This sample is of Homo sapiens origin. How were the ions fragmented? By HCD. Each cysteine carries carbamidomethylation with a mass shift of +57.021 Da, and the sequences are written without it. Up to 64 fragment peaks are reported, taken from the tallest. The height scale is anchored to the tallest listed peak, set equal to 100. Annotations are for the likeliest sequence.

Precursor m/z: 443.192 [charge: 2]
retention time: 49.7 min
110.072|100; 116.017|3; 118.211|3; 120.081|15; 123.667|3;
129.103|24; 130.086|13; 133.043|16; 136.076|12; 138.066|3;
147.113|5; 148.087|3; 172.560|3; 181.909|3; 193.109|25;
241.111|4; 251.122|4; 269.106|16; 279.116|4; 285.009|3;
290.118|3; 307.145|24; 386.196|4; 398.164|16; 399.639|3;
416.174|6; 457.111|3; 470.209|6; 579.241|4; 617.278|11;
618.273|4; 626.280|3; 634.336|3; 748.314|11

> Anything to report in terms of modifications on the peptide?
No, none.

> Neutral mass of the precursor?
The neutral mass is 884.369 Da, from (m/z − 1.00728) × 2.

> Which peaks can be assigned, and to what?
110.072 (imm(H)) | 120.081 (imm(F)) | 129.103 (y(1)-H2O) | 130.086 (y(1)-NH3) | 133.043 (imm(C(cam))) | 136.076 (imm(Y)) | 147.113 (y(1)) | 241.111 (a(2)) | 251.122 (int MF-CO) | 269.106 (b(2)) | 279.116 (int MF) | 290.118 (b(4)^2+) | 307.145 (y(2)) | 398.164 (b(3)-H2O) | 416.174 (b(3)) | 470.209 (y(3)) | 579.241 (b(4)) | 617.278 (y(4)) | 748.314 (y(5))

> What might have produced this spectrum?
1. HMFYCK 98%

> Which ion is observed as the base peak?
The peak at m/z 110.072 is the ion imm(H), which here means the immonium ion of histidine.

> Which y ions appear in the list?
y1, y2, y3, y4 and y5.

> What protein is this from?
Gamma-tubulin complex component 2 (TUBGCP2, Q9BSJ2), residues 644 to 649.